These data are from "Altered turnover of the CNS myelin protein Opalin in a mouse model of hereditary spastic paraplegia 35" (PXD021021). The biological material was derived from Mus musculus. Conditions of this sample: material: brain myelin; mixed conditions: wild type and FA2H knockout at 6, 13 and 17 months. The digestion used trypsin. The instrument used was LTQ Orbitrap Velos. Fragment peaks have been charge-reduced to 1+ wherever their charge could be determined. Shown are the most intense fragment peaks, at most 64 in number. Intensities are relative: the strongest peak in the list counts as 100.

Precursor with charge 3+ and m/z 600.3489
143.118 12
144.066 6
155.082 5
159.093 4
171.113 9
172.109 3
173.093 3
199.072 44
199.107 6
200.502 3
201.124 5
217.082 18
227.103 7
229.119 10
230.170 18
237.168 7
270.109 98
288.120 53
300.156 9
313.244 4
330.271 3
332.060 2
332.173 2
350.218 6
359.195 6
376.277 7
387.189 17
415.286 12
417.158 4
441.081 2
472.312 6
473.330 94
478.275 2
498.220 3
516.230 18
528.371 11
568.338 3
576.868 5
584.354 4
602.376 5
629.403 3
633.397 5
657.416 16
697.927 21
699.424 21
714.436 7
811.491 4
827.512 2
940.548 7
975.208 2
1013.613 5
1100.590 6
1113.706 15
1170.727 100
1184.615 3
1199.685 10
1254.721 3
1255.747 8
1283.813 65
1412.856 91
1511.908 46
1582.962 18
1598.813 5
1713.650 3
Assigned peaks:
  143.118 internal-AV-CO
  155.082 internal-GP
  171.113 internal-AV
  173.093 internal-TA
  199.072 b2-H2O
  199.107 internal-PE-CO
  201.124 internal-VE-CO
  217.082 b2
  227.103 internal-PE
  229.119 internal-VE
  230.170 tag ion
  237.168 y2++
  270.109 b3-H2O
  288.120 b3
  300.156 internal-AVE
  350.218 y4++
  359.195 a4
  376.277 y1
  387.189 b4
  415.286 internal-GK[TMT6plex]
  472.312 internal-GK[TMT6plex]G
  473.330 y2
  498.220 b5-H2O
  516.230 b5
  528.371 internal-LGK[TMT6plex]
  576.868 y7-H2O++
  602.376 y3
  657.416 internal-ELGK[TMT6plex]
  697.927 y9-H2O++
  699.424 y4
  1113.706 y6
  1170.727 y7
  1283.813 y8
  1412.856 y9
  1582.962 y11
What it could be: {"DTAVELGK[TMT6plex]GPEPK[TMT6plex]": 0.98}
PTMs: a TMT 6/10/11-plex tag on K8 and a TMT 6/10/11-plex tag on K13
Chemical formula: C74[13C]8H137N17[15N]2O25
Mass error: +0.4 ppm
Intensity explained: 84%
Bond coverage: 10 of 12
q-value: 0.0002
Species: Mus musculus
Neutral mass: 1798.025 Da